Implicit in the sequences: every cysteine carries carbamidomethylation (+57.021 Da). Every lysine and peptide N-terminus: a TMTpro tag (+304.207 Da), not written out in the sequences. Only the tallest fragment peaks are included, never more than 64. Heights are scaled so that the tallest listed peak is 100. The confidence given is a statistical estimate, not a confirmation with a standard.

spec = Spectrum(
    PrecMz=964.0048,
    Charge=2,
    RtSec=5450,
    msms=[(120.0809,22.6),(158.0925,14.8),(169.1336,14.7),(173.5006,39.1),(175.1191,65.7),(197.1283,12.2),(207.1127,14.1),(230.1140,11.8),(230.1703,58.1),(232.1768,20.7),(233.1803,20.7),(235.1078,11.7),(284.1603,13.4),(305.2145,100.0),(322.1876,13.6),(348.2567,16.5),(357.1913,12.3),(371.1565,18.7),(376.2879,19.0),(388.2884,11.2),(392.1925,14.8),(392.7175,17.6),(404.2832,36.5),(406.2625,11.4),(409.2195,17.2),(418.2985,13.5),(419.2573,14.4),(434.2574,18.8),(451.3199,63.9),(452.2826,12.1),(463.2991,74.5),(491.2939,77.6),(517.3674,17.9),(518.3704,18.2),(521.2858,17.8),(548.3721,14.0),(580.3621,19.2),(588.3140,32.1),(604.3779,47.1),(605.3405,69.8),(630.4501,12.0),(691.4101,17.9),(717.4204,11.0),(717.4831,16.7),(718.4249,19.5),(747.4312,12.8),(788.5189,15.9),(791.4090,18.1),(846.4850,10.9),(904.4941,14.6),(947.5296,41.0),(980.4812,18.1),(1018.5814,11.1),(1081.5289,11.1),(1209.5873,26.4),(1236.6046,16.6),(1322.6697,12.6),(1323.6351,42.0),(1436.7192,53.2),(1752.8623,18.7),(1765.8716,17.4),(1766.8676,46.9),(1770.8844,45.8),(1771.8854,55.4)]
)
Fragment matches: 120.0809 is F immonium, 158.0925 is y1-NH3, 169.1336 is internal PV-CO, 175.1191 is y1, 197.1283 is internal PV, 207.1127 is internal SF-CO, 230.1140 is internal TQ, 235.1078 is internal SF, 284.1603 is internal PVS, 305.2145 is cleaved tag, 322.1876 is y2, 392.1925 is y3-NH3, 409.2195 is y3, 463.2991 is a1, 491.2939 is b1, 588.3140 is y5-NH3, 604.3779 is b2, 605.3405 is y5, 691.4101 is b3, 718.4249 is y6, 846.4850 is y7, 947.5296 is y8, 980.4812 is b5, 1081.5289 is b6, 1209.5873 is b7, 1236.6046 is y10, 1322.6697 is b8, 1323.6351 is y11, 1436.7192 is y12
Best candidate: WLSCETQLPVSFR (prob. 0.99)
Formula: C81[13C]7H136N20[15N]2O24S
Share of listed intensity explained: 53%
From protein: U5 small nuclear ribonucleoprotein 200 kDa helicase (Snrnp200, F1LNJ2)
Location: 1278-1290
Organism: Rattus norvegicus
Observed mass: 1925.995 Da
Stretches of unproven order: C4-E5, P9-V10

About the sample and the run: The sample is from Rattus norvegicus. Experimental condition: material: whole brain. Digestion: trypsin. Acquisition: HCD on Orbitrap Fusion.